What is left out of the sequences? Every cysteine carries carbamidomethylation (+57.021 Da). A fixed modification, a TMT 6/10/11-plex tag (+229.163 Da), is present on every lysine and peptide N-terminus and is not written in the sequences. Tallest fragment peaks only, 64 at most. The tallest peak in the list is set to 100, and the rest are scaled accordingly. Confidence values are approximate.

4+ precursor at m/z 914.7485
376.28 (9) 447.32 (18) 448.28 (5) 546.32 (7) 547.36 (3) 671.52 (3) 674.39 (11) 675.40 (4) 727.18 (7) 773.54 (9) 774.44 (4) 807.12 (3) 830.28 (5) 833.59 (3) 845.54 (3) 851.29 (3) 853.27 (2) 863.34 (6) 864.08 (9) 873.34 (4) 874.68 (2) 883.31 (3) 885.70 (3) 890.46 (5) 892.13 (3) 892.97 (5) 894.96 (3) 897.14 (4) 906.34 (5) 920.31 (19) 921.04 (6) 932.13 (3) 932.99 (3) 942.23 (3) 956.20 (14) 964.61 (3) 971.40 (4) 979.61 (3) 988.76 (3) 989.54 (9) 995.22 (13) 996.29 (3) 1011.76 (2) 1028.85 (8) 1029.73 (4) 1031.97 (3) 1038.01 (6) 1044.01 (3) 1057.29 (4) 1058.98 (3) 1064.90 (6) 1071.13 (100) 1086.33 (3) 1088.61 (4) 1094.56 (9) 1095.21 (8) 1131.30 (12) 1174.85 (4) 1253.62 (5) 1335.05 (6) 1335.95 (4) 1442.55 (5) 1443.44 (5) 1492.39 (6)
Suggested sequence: IDAAAPLDKVCLIGCGFSTGYGSAVQVAK (near certain)
Modifications: only the fixed ones | Molecular formula: C154[13C]12H270N37[15N]3O47S2 | Monoisotopic mass: 3654.9722 Da | Matched intensity: 18% | Backbone bonds with an ion: 8 of 28 | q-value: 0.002 | Neutral mass: 3654.965 Da | Order taken from the database: I1-A5, P6-C15, F17-A24
Peak identities: y1+ = 376.28, y2+ = 447.32, y2+ isotope = 448.28, y3+ = 546.32, y3+ isotope = 547.36, b5+ = 671.52, y4+ = 674.39, y4+ isotope = 675.40, y5+ = 773.54, y5+ isotope = 774.44, b15++ = 1028.85, b16++ = 1057.29

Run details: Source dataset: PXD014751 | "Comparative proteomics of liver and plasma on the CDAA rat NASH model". Species sampled: Rattus norvegicus. Sample details: strain: Han Wistar (RjHan:WI); time: 12 weeks on diet; diet: CDAA and CSAA animals mixed in one TMT plex. Digest: trypsin. Fragmentation: CID; instrument: Orbitrap Fusion Lumos. Fragment tolerance: 0.5 m/z.